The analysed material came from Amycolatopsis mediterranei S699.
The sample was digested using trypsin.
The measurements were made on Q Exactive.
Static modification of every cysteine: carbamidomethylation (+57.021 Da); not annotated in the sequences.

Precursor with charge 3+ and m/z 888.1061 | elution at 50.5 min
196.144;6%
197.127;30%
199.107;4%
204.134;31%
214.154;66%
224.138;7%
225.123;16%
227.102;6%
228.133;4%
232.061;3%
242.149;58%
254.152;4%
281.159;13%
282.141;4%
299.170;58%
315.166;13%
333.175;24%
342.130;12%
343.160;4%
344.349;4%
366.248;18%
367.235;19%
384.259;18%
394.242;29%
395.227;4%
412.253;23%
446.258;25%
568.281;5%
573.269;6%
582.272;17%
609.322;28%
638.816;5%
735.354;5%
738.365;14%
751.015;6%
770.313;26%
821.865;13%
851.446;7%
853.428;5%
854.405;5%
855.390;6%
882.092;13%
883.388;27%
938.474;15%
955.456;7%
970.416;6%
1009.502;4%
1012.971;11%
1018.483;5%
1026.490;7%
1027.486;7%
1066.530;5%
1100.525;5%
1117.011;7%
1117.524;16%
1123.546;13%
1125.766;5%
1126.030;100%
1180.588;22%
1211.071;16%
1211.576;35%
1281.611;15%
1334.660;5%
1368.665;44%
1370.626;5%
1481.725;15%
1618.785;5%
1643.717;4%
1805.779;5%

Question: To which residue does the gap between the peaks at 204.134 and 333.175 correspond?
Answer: The two peaks differ by 129.041; this matches glutamate (E), residue mass 129.043.

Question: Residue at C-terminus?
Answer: Lysine [K].

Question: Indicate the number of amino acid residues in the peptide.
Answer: The peptide is 26 residues long.

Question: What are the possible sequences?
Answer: QLGLPEDGFSHISTGGGASLEYLEGK
Confidence: 0.99

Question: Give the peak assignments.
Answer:
1126.030 → y22++
214.154 → a2
242.149 → b2
299.170 → b3
1368.665 → y14
1211.576 → y24++ M+1
204.134 → y2
394.242 → b4-H2O
609.322 → y5
446.258 → y4
333.175 → y3
412.253 → b4
1180.588 → y12
384.259 → a4
582.272 → b11-H2O++
1211.071 → y24++
225.123 → b2-NH3
1117.524 → y22-NH3++
938.474 → y8
1281.611 → y13
1481.725 → y15
738.365 → y6
882.092 → precursor-H2O+++
281.159 → b3-H2O
315.166 → y3-H2O
1123.546 → y11
342.130 → int. PED
1012.971 → y20++
1027.486 → b21++
1117.011 → y22-H2O++
851.446 → y7
224.138 → b2-H2O
955.456 → y19++
1026.490 → b10-H2O
227.102 → int. PE
1066.530 → y10
853.428 → y17++
1100.525 → b22-NH3++
854.405 → b18-NH3++
638.816 → b12-H2O++
735.354 → b7-H2O
1018.483 → b21-H2O++
1618.785 → y16
1009.502 → y9
282.141 → b3-NH3
395.227 → b4-NH3
199.107 → int. PE-CO

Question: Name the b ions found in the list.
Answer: b2, b3, b4 and b21.

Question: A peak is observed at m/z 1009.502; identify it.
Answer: Peak m/z 1009.502 -> y9: the last 9 residues (ASLEYLEGK), charge 1+.

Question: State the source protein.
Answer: Phosphoglycerate kinase (pgk, A0A9R0NVD3), residues 367 to 392.

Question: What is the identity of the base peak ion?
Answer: m/z 1126.030: y22++, the last 22 residues (PEDGFSHISTGGGASLEYLEGK), charge 2+.